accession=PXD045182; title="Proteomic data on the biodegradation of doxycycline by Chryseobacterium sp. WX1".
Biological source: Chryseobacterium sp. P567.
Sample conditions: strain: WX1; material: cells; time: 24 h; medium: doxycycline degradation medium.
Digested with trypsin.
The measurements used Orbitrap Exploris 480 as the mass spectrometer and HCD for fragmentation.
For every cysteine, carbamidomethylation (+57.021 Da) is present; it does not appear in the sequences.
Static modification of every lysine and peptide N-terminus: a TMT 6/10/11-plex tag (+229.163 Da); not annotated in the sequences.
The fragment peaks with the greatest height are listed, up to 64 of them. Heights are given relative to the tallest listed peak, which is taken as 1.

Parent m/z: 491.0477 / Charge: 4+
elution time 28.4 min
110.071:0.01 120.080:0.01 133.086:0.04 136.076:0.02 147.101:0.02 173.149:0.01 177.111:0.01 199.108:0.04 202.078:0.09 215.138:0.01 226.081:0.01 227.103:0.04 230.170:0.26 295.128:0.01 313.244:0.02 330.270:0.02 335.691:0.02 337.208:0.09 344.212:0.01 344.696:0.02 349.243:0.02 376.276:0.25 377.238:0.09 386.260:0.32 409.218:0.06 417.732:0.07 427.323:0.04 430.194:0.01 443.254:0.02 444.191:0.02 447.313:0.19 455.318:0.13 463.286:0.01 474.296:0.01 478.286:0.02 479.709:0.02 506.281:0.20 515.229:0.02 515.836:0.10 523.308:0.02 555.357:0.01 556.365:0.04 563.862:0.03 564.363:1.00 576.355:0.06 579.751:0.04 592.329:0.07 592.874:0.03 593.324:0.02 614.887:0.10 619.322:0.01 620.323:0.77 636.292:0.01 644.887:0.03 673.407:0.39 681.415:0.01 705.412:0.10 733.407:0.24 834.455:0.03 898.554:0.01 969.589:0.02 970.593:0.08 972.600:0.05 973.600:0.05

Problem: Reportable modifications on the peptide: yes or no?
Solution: Modifications to report: none.

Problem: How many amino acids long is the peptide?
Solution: A total of 11 residues.

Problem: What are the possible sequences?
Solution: FENITPKPEAK
How sure: very high

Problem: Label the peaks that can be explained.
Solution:
- 120.080: imm F
- 199.108: TP internal
- 215.138: IT internal
- 227.103: PE internal
- 230.170: whole tag
- 337.208: y4++
- 349.243: a1
- 376.276: y1
- 377.238: b1
- 427.323: PK-CO internal
- 447.313: y2
- 455.318: PK internal
- 478.286: a2
- 506.281: b2
- 515.836: y5++
- 555.357: y6-H2O++
- 556.365: TPK internal
- 564.363: y6++
- 576.355: y3
- 592.329: a3
- 614.887: y7++
- 620.323: b3
- 644.887: b7++
- 673.407: y4
- 681.415: PKPE internal
- 705.412: a4
- 733.407: b4
- 834.455: b5

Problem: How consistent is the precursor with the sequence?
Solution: Calculated m/z 491.0473 implies an error of +0.8 ppm.

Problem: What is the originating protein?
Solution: DUF4254 domain-containing protein (EU348_19860, A0A411DSK4, Chryseobacterium indologenes), residues 97 to 107.